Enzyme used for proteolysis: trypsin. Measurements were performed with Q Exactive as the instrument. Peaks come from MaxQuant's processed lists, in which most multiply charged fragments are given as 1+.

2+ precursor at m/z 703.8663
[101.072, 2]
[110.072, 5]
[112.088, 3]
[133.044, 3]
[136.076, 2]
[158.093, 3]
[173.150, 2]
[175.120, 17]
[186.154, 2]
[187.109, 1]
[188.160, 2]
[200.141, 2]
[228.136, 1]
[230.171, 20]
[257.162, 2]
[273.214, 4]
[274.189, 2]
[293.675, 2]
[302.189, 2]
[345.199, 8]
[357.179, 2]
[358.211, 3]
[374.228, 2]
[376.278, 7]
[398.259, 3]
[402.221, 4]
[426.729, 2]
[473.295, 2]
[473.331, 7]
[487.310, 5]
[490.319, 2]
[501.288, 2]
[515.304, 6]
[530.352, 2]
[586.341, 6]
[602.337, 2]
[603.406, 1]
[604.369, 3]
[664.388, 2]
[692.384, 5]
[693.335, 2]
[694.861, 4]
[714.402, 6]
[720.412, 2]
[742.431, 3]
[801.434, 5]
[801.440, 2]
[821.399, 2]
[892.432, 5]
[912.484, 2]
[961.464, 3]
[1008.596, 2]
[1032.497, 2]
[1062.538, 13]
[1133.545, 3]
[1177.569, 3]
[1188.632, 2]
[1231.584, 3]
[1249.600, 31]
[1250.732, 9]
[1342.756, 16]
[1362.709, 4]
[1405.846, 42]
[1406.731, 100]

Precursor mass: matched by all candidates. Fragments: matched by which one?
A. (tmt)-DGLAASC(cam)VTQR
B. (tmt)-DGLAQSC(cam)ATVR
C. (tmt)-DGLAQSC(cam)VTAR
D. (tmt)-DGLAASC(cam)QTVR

B, sequence (tmt)-DGLAQSC(cam)ATVR.

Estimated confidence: very strong
Interpreted peaks:
101.072  imm Q
112.088  imm R-NH3
133.044  imm C(cam)
158.093  y1-NH3
175.120  y1
230.171  cleaved tag
257.162  y2-NH3
274.189  y2
345.199  b1
358.211  y3-NH3
374.228  a2
402.221  b2
487.310  a3
515.304  b3
586.341  b4
693.335  y6
694.861  parent-H2O²⁺
714.402  b5
801.434  b6
821.399  y7
892.432  y8
961.464  b7
1032.497  b8
1062.538  y10
1133.545  b9
1406.731  parent